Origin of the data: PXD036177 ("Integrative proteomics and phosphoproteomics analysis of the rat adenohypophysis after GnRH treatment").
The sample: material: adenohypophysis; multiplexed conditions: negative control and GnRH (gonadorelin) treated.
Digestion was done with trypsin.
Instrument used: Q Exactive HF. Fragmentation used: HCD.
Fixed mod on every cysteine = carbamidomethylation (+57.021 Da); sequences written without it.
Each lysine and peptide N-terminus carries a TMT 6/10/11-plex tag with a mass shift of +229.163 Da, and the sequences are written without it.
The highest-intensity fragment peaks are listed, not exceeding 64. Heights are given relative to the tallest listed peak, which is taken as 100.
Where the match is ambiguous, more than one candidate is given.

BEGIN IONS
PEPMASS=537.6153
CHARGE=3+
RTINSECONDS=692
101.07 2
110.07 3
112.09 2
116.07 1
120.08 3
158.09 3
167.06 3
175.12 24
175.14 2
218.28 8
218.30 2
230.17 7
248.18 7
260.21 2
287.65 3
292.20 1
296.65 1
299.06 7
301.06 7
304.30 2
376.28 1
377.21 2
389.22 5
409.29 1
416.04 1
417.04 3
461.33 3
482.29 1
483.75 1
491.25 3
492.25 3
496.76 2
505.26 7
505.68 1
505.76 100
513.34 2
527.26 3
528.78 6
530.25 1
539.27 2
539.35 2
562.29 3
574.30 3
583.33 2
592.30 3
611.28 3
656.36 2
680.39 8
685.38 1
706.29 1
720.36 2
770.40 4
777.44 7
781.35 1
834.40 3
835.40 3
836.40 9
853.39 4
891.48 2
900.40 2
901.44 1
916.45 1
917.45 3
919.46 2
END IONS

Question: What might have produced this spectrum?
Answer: M[Oxidation]NTQNPPTGIHR [99%]

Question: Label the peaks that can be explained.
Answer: 175.12: y1, 482.29: y4, 583.33: y5, 680.39: y6, 777.44: y7, 389.22: y7^2, 891.48: y8, 377.21: b1, 491.25: b2, 592.30: b3, 720.36: b4, 834.40: b5, 158.09: y1-NH3, 656.36: b4-CH4SO, 770.40: b5-CH4SO, 101.07: imm Q, 110.07: imm H, 112.09: imm R-NH3, 230.17: cleaved tag, 835.40: b5 13C

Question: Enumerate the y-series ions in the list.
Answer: y1, y4, y5, y6, y7 and y8.

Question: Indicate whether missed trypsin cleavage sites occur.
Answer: Count: 0.

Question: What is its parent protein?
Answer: Inositol polyphosphate 5-phosphatase OCRL (Ocrl, D3ZGS3), residues 166 to 177.

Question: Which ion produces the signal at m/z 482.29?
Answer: m/z 482.29 = y4; the last 4 residues (GIHR), charge 1+.